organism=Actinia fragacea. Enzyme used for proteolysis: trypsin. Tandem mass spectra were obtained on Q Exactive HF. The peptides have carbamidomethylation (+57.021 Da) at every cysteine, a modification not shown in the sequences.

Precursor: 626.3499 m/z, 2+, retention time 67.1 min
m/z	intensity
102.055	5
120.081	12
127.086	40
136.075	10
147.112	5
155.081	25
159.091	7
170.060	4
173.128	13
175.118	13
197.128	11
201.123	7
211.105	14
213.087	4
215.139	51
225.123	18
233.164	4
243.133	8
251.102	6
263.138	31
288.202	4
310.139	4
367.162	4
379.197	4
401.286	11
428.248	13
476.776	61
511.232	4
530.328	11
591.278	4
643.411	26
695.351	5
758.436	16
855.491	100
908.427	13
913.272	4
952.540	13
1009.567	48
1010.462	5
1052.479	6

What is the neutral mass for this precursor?
With 1.00728 as the proton mass, (m/z − 1.00728) × 2 = 1250.685 Da.

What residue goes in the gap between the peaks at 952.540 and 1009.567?
The gap equals 57.027 and corresponds to glycine (G), which has a residue mass of 57.021.

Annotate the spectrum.
102.055 = a1 | 127.086 = internal-GP-CO | 155.081 = internal-GP | 175.118 = y1 | 213.087 = internal-PD | 215.139 = a2 | 225.123 = b2-H2O | 243.133 = b2 | 288.202 = y2 | 310.139 = internal-PPD | 367.162 = internal-GPPD | 379.197 = b4-H2O | 401.286 = y3 | 428.248 = y7²⁺ | 476.776 = y8²⁺ | 530.328 = y4 | 591.278 = b6-H2O | 643.411 = y5 | 758.436 = y6 | 855.491 = y7 | 952.540 = y8 | 1009.567 = y9

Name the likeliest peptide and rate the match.
ELGPPDLELLR
Estimated probability: 99%

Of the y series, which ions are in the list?
y1, y2, y3, y4, y5, y6, y7, y8 and y9.

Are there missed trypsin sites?
Missed sites: 0.